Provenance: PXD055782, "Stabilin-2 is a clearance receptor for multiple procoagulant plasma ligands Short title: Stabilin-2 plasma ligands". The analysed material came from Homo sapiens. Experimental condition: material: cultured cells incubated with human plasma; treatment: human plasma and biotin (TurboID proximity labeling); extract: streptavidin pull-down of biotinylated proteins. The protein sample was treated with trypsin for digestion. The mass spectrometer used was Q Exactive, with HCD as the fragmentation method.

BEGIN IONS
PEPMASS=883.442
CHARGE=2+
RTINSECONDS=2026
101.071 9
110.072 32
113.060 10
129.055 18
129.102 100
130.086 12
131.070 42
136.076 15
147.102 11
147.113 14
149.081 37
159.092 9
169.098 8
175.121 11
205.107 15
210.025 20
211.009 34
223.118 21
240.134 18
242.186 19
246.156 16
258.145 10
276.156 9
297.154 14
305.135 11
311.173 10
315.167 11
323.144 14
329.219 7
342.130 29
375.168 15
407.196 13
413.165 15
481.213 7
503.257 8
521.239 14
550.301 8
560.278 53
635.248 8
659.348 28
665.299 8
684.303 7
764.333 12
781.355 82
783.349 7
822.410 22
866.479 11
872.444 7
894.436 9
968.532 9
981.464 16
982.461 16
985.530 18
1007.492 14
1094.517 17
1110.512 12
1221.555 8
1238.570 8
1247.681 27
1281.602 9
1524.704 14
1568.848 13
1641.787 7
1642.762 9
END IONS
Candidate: LKSAQQESLPYNMEK (confidence 99%)
Calculated monoisotopic mass: 1764.8716 Da; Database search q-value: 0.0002; Protein's organism: Homo sapiens; Neutral mass: 1764.869 Da
Labelled peaks: y_1 +K 147.113, y_2 +E 276.156, y_3 +M 407.196, y_4 +N 521.239, y_5 +Y 684.303, y_6 +P 781.355, y_7 +L 894.436, y_8 +S 981.464, y_9 +E 1110.512, y_10 +Q 1238.570, y_13 +SAQ 1524.704, b_2 +LK 242.186, b_3 +S 329.219, b_8 872.444, b_9 +L 985.530, y_1-H2O 129.102, y_1-NH3 130.086, y_2-H2O 258.145, y_6-NH3 764.333, y_10-NH3 1221.555, int PYN 375.168, int PYNME 635.248, imm Q 101.071, imm Y 136.076, y_8 isotope 982.461